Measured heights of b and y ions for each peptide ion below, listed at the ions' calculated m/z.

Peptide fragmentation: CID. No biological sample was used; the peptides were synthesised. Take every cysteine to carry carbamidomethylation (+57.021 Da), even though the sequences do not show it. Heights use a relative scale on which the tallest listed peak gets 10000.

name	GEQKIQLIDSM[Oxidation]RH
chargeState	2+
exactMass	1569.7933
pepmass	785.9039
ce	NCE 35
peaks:
312.178,396 [y2];315.130,809 [b3];443.225,1598 [b4];459.213,575 [y3];546.245,6313 [y4];556.309,748 [b5];
661.272,1608 [y5];684.367,4260 [b6];692.872,5640 [y11²⁺];708.369,10000 [b12²⁺];757.393,822 [y12²⁺];774.356,2217 [y6];
797.452,1481 [b7];887.440,2849 [y7];910.536,1835 [b8];1015.499,665 [y8];1025.563,8955 [b9];1112.595,975 [b10];
1128.583,2426 [y9];1256.678,423 [y10];1415.731,492 [b12]
//

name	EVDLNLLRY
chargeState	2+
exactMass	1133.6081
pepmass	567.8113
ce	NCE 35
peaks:
182.081,2284 [y1];229.118,898 [b2];338.182,10000 [y2];344.145,457 [b3];396.242,124 [y6²⁺];451.266,9043 [y3];
453.756,865 [y7²⁺];457.229,649 [b4];477.274,9395 [b8²⁺];503.290,146 [y8²⁺];564.350,373 [y4];571.272,13 [b5];
678.393,7212 [y5];684.356,1105 [b6];791.477,848 [y6];797.440,1058 [b7];906.504,3772 [y7];953.541,2800 [b8]
//

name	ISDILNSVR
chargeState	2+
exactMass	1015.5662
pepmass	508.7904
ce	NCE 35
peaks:
175.119,482 [y1];201.123,1866 [b2];274.187,712 [y2];316.150,2666 [b3];351.219,18 [y6²⁺];361.219,1841 [y3];
408.732,378 [y7²⁺];429.234,4429 [b4];452.248,363 [y8²⁺];475.262,6460 [y4];542.318,2778 [b5];588.346,10000 [y5];
656.361,733 [b6];701.430,2209 [y6];743.393,299 [b7];816.457,7822 [y7];842.462,379 [b8];903.489,3018 [y8]
//

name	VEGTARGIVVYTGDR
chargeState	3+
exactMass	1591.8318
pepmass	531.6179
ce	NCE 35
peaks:
174.087,4 [y3²⁺];175.119,399 [y1];224.611,102 [y4²⁺];229.118,1620 [b2];286.140,134 [b3];290.146,118 [y2];
306.143,699 [y5²⁺];307.666,82 [b6²⁺];336.177,33 [b7²⁺];347.167,2739 [y3];355.677,732 [y6²⁺];387.187,124 [b4];
392.719,1212 [b8²⁺];405.211,532 [y7²⁺];442.253,2279 [b9²⁺];448.215,2637 [y4];458.225,121 [b5];490.264,42 [y9²⁺];
491.788,2998 [b10²⁺];568.315,77 [y10²⁺];573.319,1470 [b11²⁺];603.833,377 [y11²⁺];611.278,5166 [y5];614.326,76 [b6];
623.843,911 [b12²⁺];652.354,9331 [b13²⁺];654.357,429 [y12²⁺];671.347,94 [b7];682.868,10000 [y13²⁺];709.867,82 [b14²⁺];
710.347,2457 [y6];747.389,2089 [y14²⁺];784.431,1228 [b8];809.415,994 [y7];883.500,1770 [b9];922.499,10 [y8];
979.521,37 [y9];982.568,658 [b10];1135.622,2 [y10];1145.631,31 [b11]
//

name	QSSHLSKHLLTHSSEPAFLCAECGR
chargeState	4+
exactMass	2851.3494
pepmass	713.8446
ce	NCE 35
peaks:
232.140,363 [y2];256.805,107 [b7³⁺];261.110,217 [y4²⁺];277.140,117 [b5²⁺];296.629,176 [y5²⁺];302.491,155 [b8³⁺];
303.130,32 [b3];340.186,293 [b9³⁺];376.644,1654 [y6²⁺];392.171,1470 [y3];433.186,1581 [y7²⁺];440.189,288 [b4];
453.233,231 [b8²⁺];457.249,196 [b12³⁺];486.260,345 [b13³⁺];506.721,1744 [y8²⁺];515.271,84 [b14³⁺];521.214,3850 [y4];
542.239,310 [y9²⁺];553.273,244 [b5];558.285,563 [b15³⁺];566.317,539 [b10²⁺];574.584,414 [y15³⁺];590.636,1256 [b16³⁺];
590.766,1256 [y10²⁺];592.251,5830 [y5];612.279,442 [y16³⁺];614.315,2737 [b17³⁺];616.841,594 [b11²⁺];640.305,594 [b6];
649.973,2878 [y17³⁺];655.287,637 [y11²⁺];685.370,1440 [b12²⁺];695.660,3879 [y18³⁺];698.803,1201 [y12²⁺];701.032,9932 [b19³⁺];
738.358,393 [y19³⁺];742.319,560 [y13²⁺];752.281,9551 [y6];754.376,7173 [b20³⁺];767.369,311 [y20³⁺];768.400,486 [b7];
772.402,1229 [b14²⁺];778.055,3818 [b21³⁺];805.063,1114 [y21³⁺];821.069,3530 [b22³⁺];836.924,1584 [b15²⁺];850.750,792 [y22³⁺];
861.372,1075 [y15²⁺];865.365,2418 [y7];874.413,2473 [b23³⁺];879.760,374 [y23³⁺];885.450,388 [b16²⁺];905.459,595 [b8];
908.771,49 [y24³⁺];917.914,335 [y16²⁺];920.969,4080 [b17²⁺];974.456,175 [y17²⁺];994.503,10000 [b18²⁺];1012.434,818 [y8];
1018.543,152 [b9];1042.986,1340 [y18²⁺];1051.045,5093 [b19²⁺];1083.471,172 [y9];1131.060,606 [b20²⁺];1131.627,606 [b10];
1150.549,138 [y20²⁺];1166.579,457 [b21²⁺];1180.524,189 [y10];1231.100,100 [b22²⁺];1232.675,28 [b11];1275.621,33 [y22²⁺];
1309.566,64 [y11];1721.737,30 [y15]
//

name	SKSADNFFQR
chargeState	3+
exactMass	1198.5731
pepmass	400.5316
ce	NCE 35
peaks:
152.087,114 [b3²⁺];152.092,114 [y2²⁺];175.119,530 [y1];216.134,454 [b2];225.627,1808 [y3²⁺];245.119,138 [b5²⁺];
299.161,1113 [y4²⁺];302.140,767 [b6²⁺];303.166,4182 [b3];303.178,4182 [y2];356.182,555 [y5²⁺];374.203,277 [b4];
375.674,5156 [b7²⁺];413.696,127 [y6²⁺];449.209,1159 [b8²⁺];449.214,1159 [y7²⁺];450.246,10000 [y3];489.230,506 [b5];
492.730,454 [y8²⁺];513.238,378 [b9²⁺];556.778,63 [y9²⁺];597.314,640 [y4];603.273,1216 [b6];711.357,44 [y5];
750.342,702 [b7];826.384,13 [y6];897.410,12 [b8];897.421,12 [y7];984.453,2 [y8]
//

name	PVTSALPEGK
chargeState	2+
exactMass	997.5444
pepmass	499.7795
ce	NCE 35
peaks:
147.113,53 [y1];197.128,2061 [b2];204.134,585 [y2];272.160,78 [y5²⁺];298.176,790 [b3];333.177,71 [y3];
351.195,15 [y7²⁺];385.208,392 [b4];401.719,118 [y8²⁺];430.230,1881 [y4];451.253,56 [y9²⁺];456.245,674 [b5];
543.314,1226 [y5];569.329,1271 [b6];614.351,864 [y6];666.382,28 [b7];701.383,1628 [y7];795.425,835 [b8];
802.430,10000 [y8];852.446,103 [b9];901.499,502 [y9]
//

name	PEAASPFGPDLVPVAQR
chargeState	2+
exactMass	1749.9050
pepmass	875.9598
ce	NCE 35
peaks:
298.140,854 [b3];303.178,130 [y2];369.177,458 [b4];374.215,466 [y3];456.209,1277 [b5];473.283,123 [y4];
526.298,19 [y10²⁺];553.262,430 [b6];570.336,9556 [y5];599.833,74 [y11²⁺];648.359,1505 [y12²⁺];669.404,1301 [y6];
691.875,860 [y13²⁺];700.330,512 [b7];727.394,137 [y14²⁺];757.352,776 [b8];762.912,273 [y15²⁺];782.488,1593 [y7];
827.433,141 [y16²⁺];854.404,57 [b9];897.515,99 [y8];969.431,955 [b10];994.568,2769 [y9];1051.589,2988 [y10];
1082.515,598 [b11];1181.584,5049 [b12];1198.658,810 [y11];1278.636,102 [b13];1295.711,10000 [y12];1377.705,407 [b14];
1382.743,2002 [y13];1448.742,217 [b15];1453.780,567 [y14];1524.817,247 [y15];1576.801,193 [b16]
//

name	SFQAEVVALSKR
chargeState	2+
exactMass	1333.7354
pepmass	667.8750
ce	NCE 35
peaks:
235.108,1059 [b2];303.214,924 [y2];337.221,41 [y6²⁺];363.166,1805 [b3];390.246,4395 [y3];434.203,2262 [b4];
451.277,129 [y8²⁺];486.795,1098 [y9²⁺];503.330,4348 [y4];550.825,6943 [y10²⁺];563.246,1882 [b5];574.367,9863 [y5];
624.359,1383 [y11²⁺];662.314,170 [b6];673.436,6250 [y6];761.383,1581 [b7];772.504,9697 [y7];832.420,1247 [b8];
901.547,8418 [y8];945.504,1111 [b9];972.584,10000 [y9];1032.536,346 [b10];1100.642,2167 [y10];1160.631,504 [b11]
//

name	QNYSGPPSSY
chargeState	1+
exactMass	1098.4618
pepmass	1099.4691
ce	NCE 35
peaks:
356.145,15 [y3];406.172,25 [b3];453.198,396 [y4];493.204,84 [b4];550.226,10000 [b5];550.251,10000 [y5];
607.272,3213 [y6];647.278,181 [b6];694.304,1924 [y7];744.331,72 [b7];831.363,611 [b8];857.368,1980 [y8];
918.395,1954 [b9];971.411,236 [y9]
//

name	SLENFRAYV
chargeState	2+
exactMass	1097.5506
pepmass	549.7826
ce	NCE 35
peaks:
201.123,1908 [b2];281.150,1315 [y2];328.182,18 [y5²⁺];330.166,931 [b3];352.187,411 [y3];374.193,100 [b6²⁺];
385.203,104 [y6²⁺];409.711,597 [b7²⁺];444.209,556 [b4];449.725,2120 [y7²⁺];491.243,10000 [b8²⁺];506.267,465 [y8²⁺];
508.288,1782 [y4];591.277,605 [b5];655.356,1404 [y5];747.378,1445 [b6];769.399,3740 [y6];818.416,2561 [b7];
898.442,5479 [y7];981.479,2539 [b8];1011.526,17 [y8]
//

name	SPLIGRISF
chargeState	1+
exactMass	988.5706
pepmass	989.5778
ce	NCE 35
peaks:
298.176,1436 [b3];366.202,988 [y3];411.260,1394 [b4];468.282,648 [b5];522.303,706 [y4];579.325,2202 [y5];
624.383,9409 [b6];692.409,4561 [y6];737.467,2019 [b7];805.493,3911 [y7];824.499,10000 [b8];902.546,1019 [y8]
//

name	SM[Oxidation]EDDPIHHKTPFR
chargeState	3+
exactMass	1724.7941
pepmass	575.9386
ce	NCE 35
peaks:
175.119,142 [y1];210.124,42 [y3²⁺];235.075,867 [b2];322.187,29 [y2];324.695,74 [y5²⁺];364.117,347 [b3];
393.224,818 [y6²⁺];419.240,461 [y3];461.754,931 [y7²⁺];471.187,102 [b8²⁺];479.144,475 [b4];518.296,428 [y8²⁺];
520.288,958 [y4];539.717,370 [b9²⁺];566.822,7412 [y9²⁺];594.171,887 [b5];603.764,531 [b10²⁺];624.336,2429 [y10²⁺];
648.383,445 [y5];681.849,2800 [y11²⁺];691.224,191 [b6];746.371,10000 [y12²⁺];776.348,626 [b13²⁺];785.442,403 [y6];
804.308,149 [b7];922.501,258 [y7];941.367,292 [b8];1035.585,20 [y8];1078.426,56 [b9];1132.637,7 [y9];
1247.664,6 [y10];1491.734,11 [y12]
//